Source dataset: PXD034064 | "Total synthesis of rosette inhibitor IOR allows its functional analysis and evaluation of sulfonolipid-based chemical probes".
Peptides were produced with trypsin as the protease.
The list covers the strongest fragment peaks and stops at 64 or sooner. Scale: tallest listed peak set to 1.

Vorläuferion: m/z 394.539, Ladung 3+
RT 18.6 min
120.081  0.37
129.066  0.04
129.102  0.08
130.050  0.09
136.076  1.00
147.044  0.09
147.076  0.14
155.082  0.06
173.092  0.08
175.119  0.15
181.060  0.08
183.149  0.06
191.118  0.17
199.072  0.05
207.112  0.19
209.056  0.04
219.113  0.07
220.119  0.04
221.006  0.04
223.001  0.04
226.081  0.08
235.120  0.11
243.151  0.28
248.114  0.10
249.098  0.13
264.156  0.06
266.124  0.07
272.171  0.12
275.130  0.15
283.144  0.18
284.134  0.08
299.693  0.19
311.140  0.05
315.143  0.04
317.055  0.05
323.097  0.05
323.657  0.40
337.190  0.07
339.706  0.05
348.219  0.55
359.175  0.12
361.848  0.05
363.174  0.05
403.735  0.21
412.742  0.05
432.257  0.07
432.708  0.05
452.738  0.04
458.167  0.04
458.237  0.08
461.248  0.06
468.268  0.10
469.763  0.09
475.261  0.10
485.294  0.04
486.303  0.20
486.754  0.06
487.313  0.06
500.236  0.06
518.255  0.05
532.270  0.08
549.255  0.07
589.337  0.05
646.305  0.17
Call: ENNEPIGRPR, near certain
Mods: none
Chemical formula: C48H80N18O17
Calculated monoisotopic mass: 1180.5949 Da
Backbone bonds with an ion: 7 of 9
Measured neutral mass: 1180.595 Da
Residues whose order the peaks leave open: E1-N2, G7-R8
Annotation:
120.081  0.37 "n/a"
129.066  0.04 "n/a"
129.102  0.08 "n/a"
130.050  0.09 "n/a"
136.076  1.00 "n/a"
147.044  0.09 "n/a"
147.076  0.14 "n/a"
155.082  0.06 "n/a"
173.092  0.08 "n/a"
175.119  0.15 "y1+"
181.060  0.08 "n/a"
183.149  0.06 "n/a"
191.118  0.17 "n/a"
199.072  0.05 "n/a"
207.112  0.19 "n/a"
209.056  0.04 "n/a"
219.113  0.07 "n/a"
220.119  0.04 "n/a"
221.006  0.04 "n/a"
223.001  0.04 "n/a"
226.081  0.08 "b2-H2O+"
235.120  0.11 "n/a"
243.151  0.28 "y4++"
248.114  0.10 "n/a"
249.098  0.13 "n/a"
264.156  0.06 "n/a"
266.124  0.07 "n/a"
272.171  0.12 "y2+"
275.130  0.15 "n/a"
283.144  0.18 "n/a"
284.134  0.08 "n/a"
299.693  0.19 "y5++"
311.140  0.05 "n/a"
315.143  0.04 "n/a"
317.055  0.05 "n/a"
323.097  0.05 "n/a"
323.657  0.40 "n/a"
337.190  0.07 "n/a"
339.706  0.05 "y6-NH3++"
348.219  0.55 "y6++"
359.175  0.12 "n/a"
361.848  0.05 "n/a"
363.174  0.05 "n/a"
403.735  0.21 "y7-H2O++"
412.742  0.05 "y7++"
432.257  0.07 "n/a"
432.708  0.05 "n/a"
452.738  0.04 "n/a"
458.167  0.04 "n/a"
458.237  0.08 "n/a"
461.248  0.06 "y8-NH3++"
468.268  0.10 "y4-NH3+"
469.763  0.09 "y8++"
475.261  0.10 "n/a"
485.294  0.04 "y4+"
486.303  0.20 "n/a"
486.754  0.06 "n/a"
487.313  0.06 "n/a"
500.236  0.06 "n/a"
518.255  0.05 "n/a"
532.270  0.08 "n/a"
549.255  0.07 "n/a"
589.337  0.05 "n/a"
646.305  0.17 "n/a"